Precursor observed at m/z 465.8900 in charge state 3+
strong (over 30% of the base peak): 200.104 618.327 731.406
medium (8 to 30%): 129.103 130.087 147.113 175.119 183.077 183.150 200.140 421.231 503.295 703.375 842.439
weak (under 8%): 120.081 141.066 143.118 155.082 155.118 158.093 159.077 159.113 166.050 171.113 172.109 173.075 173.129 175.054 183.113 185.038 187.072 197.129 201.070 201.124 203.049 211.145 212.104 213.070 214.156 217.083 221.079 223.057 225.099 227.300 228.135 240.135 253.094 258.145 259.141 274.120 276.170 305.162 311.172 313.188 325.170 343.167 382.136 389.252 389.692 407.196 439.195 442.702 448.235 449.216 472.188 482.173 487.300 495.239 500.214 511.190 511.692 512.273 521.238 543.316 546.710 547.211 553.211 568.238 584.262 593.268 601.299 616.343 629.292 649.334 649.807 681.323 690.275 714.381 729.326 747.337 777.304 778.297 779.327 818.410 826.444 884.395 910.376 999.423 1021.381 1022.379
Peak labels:
- 147.113: y1
- 407.196: y3
- 521.238: y4
- 747.337: y6
- 884.395: y7
- 442.702: y7++
- 999.423: y8
- 500.214: y8++
- 593.268: y10++
- 649.807: y11++
- 211.145: b2
- 512.273: b5
- 649.334: b6
- 325.170: b6++
- 389.692: b7++
- 495.239: b9++
- 129.103: y1-H2O
- 130.087: y1-NH3
- 258.145: y2-H2O
- 729.326: y6-H2O
- 584.262: y10-H2O++
- 183.150: a2
Rank 1: PLSVDHEPNMEK
Conf.: high, 90%
Could also be: none close
Modifications: none; Chemical formula: C59H94N16O21S; Calculated monoisotopic mass: 1394.6500 Da; Share of listed intensity explained: 17%; Backbone bonds with an ion: 9 of 11; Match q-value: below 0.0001; Measured neutral mass: 1394.648 Da

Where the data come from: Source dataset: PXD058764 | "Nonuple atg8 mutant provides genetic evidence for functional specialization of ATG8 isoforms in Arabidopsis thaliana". The sample derives from Arabidopsis thaliana. Sample details: strain: Col-0; material: seedlings, 7-day-old; extract: streptavidin pull-down of biotinylated proteins, on-bead trypsin digest. For digestion, trypsin was used. The mass spectrometer used was Orbitrap Exploris 480, with HCD as the fragmentation method.